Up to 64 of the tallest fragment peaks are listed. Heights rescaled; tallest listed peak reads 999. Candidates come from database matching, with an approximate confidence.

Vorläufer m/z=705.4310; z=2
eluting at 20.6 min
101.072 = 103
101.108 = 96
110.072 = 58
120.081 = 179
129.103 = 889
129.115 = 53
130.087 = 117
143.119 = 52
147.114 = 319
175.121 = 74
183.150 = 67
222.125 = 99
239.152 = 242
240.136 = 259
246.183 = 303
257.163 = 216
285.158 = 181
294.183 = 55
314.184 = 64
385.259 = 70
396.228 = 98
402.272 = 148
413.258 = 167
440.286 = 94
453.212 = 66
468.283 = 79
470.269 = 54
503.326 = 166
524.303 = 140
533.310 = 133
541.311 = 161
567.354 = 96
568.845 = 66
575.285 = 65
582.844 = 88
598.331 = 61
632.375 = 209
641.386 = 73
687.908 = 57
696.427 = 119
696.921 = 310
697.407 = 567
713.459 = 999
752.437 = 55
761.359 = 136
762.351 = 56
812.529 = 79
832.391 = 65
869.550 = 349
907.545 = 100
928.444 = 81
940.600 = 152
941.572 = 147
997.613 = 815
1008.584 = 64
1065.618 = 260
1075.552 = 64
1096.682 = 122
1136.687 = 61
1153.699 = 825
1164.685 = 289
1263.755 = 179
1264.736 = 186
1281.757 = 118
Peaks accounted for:
| m/z | ion |
|---|---|
| 101.072 | immonium Q |
| 101.108 | a1 |
| 129.103 | y1-18 |
| 130.087 | y1-17 |
| 147.114 | y1 |
| 239.152 | b2-18 |
| 240.136 | b2-17 |
| 246.183 | y2 |
| 257.163 | b2 |
| 285.158 | internal QGV |
| 314.184 | b3 |
| 385.259 | a4 |
| 396.228 | b4-17 |
| 402.272 | y4 |
| 413.258 | b4 |
| 468.283 | internal PLTGV |
| 470.269 | b5 |
| 503.326 | y5 |
| 524.303 | b12-18^2+ |
| 533.310 | b12^2+ |
| 541.311 | b6 |
| 567.354 | internal PLTGVV |
| 568.845 | y13-17^2+ |
| 582.844 | b13^2+ |
| 598.331 | b7 |
| 632.375 | b14^2+ |
| 641.386 | y14^2+ |
| 696.427 | prec-18^2+ |
| 696.921 | prec-17^2+ |
| 697.407 | b8 |
| 713.459 | y7 |
| 812.529 | y8 |
| 869.550 | y9 |
| 907.545 | b10 |
| 940.600 | y10 |
| 997.613 | y11 |
| 1008.584 | b11 |
| 1065.618 | b12 |
| 1096.682 | y12 |
| 1136.687 | y13-17 |
| 1153.699 | y13 |
| 1164.685 | b13 |
| 1263.755 | b14 |
| 1264.736 | y14-17 |
| 1281.757 | y14 |
Possible sequences:
1. KQGVGAGVPLTGVVK | near certain, 99%
Molecular formula: C63H112N18O18 | Precursor mass error: +5.1 ppm | Intensity explained: 87% | Bond coverage: 13 of 14 | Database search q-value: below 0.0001 | From protein: Glycine--tRNA ligase beta subunit (glyS, A0A4P6HJZ1) | Position in protein: 595-609 | Neutral mass: 1408.847 Da | Residues whose order the peaks leave open: P9-L10

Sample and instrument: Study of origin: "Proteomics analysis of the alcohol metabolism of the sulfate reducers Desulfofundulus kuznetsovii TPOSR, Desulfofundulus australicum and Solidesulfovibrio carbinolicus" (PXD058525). Recorded for this sample: material: cells; genotype: wild type; treatment: electron donor: methanol; dose: 20 mM; medium: sulfate basal medium with cobalt and vitamin B12; time: mid-exponential phase. Proteolytic enzyme: trypsin. Instrument: Orbitrap Exploris 480 (fragmentation by HCD).